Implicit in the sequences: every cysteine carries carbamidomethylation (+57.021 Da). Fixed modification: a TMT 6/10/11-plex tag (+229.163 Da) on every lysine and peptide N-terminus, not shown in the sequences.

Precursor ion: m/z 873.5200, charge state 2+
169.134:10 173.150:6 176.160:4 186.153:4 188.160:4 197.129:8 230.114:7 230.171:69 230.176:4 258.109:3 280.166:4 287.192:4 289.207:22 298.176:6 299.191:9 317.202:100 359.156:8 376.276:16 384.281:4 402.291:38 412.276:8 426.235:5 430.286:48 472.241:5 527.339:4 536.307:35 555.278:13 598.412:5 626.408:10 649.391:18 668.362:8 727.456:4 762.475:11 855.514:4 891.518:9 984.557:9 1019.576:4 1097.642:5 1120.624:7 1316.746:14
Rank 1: SIPVTQELICK [almost certain]
PTMs: only the fixed ones
Elemental formula: C72[13C]8H138N16[15N]2O22S
Monoisotopic mass: 1745.0163 Da
Precursor error: +5.2 ppm
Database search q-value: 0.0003
Source protein: Inositol 1,4,5-trisphosphate-gated calcium channel ITPR1 (Itpr1, P11881)
Fragment ions: 376.28: y1, 536.31: y2, 649.39: y3, 762.48: y4, 891.52: y5, 1019.58: y6, 1120.62: y7, 1316.75: y9, 317.20: b1, 430.29: b2, 527.34: b3, 626.41: b4, 727.46: b5, 855.51: b6, 984.56: b7, 1097.64: b8, 412.28: b2-18, 289.21: a1, 402.29: a2, 598.41: a4, 169.13: int(PV-28), 197.13: int(PV), 230.11: int(TQ), 258.11: int(QE), 280.17: int(PVT-18), 298.18: int(PVT), 359.16: int(TQE), 426.24: int(PVTQ), 472.24: int(TQEL), 555.28: int(PVTQE), 668.36: int(PVTQEL), 230.17: whole tag

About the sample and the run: The material is from Mus musculus. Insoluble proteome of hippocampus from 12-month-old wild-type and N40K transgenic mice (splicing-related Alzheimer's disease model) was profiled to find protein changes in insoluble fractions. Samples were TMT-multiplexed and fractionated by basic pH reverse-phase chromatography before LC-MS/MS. Recorded for this sample: run type: fraction series; material: hippocampus; time: 12 months of age; extract: RIPA-insoluble fraction (8 M urea, 2% SDS); tmt mix: wild type and N40K transgenic; fraction: 15. Proteins were cut into peptides with trypsin. Run on Q Exactive HF, fragmented with HCD.